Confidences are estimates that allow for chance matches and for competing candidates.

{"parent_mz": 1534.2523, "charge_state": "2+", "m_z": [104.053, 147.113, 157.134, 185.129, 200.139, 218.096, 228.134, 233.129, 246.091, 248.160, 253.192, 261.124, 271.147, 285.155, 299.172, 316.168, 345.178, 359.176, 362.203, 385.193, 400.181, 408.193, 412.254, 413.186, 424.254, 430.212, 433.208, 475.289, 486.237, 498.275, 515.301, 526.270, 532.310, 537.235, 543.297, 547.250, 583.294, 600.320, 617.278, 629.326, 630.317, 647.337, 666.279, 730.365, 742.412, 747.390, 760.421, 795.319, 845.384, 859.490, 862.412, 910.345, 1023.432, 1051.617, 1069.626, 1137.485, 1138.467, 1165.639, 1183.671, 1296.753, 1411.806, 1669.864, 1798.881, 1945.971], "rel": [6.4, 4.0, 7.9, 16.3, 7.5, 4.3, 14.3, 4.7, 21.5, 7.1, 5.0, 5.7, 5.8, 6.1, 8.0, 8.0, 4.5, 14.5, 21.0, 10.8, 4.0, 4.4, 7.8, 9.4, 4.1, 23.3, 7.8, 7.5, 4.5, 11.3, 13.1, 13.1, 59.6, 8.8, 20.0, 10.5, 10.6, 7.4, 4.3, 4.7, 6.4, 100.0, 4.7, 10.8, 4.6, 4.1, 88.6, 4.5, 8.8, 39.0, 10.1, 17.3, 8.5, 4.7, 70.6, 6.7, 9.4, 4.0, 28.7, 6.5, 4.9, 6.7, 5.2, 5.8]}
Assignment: ALMNLGFDPYFEEEDINPIVLN[Deamidated]GLNTK [secure, 99%]
Chemical formula: C139H211N31O45S; Precursor error: +0.1 ppm; Intensity explained: 85%; Cleavages seen: 20 of 26; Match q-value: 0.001; From protein: Ribonucleoside-diphosphate reductase subunit beta (nrdF, P50621); Taxon: Bacillus subtilis; Observed mass: 3066.490 Da; Order not shown by the fragments: A1-L2, P9-Y10, F11-E12, E13-D15, P18-I19
Assignments:
- imm M, 104.053
- y1, 147.113
- a2, 157.134
- b2, 185.129
- internal-NL-CO, 200.139
- internal-MN-CO, 218.096
- internal-NL, 228.134
- internal-PY-CO, 233.129
- internal-MN, 246.091
- y2, 248.160
- internal-PY, 261.124
- internal-NLG, 285.155
- b3, 316.168
- y3-NH3, 345.178
- internal-LMN, 359.176
- y3, 362.203
- internal-N[Deamidated]GLN, 400.181
- internal-PYF, 408.193
- b4-NH3, 413.186
- internal-NPIV, 424.254
- b4, 430.212
- internal-LGFD, 433.208
- y4, 475.289
- a5, 515.301
- b5-NH3, 526.270
- y5, 532.310
- internal-PYFE, 537.235
- b5, 543.297
- b6-NH3, 583.294
- b6, 600.320
- y6-H2O, 629.326
- y6, 647.337
- internal-PYFEE, 666.279
- b7-NH3, 730.365
- y7-H2O, 742.412
- b7, 747.390
- y7, 760.421
- internal-PYFEEE, 795.319
- b8-NH3, 845.384
- y8, 859.490
- b8, 862.412
- y10-H2O, 1051.617
- y10, 1069.626
- y11, 1183.671
- y12, 1296.753
- y15, 1669.864
- y17, 1945.971

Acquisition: The sample was prepared from Bacillus subtilis subsp. subtilis str. 168. Recorded for this sample: strain: 168. The enzyme used for digestion was trypsin. Data were collected on Q Exactive.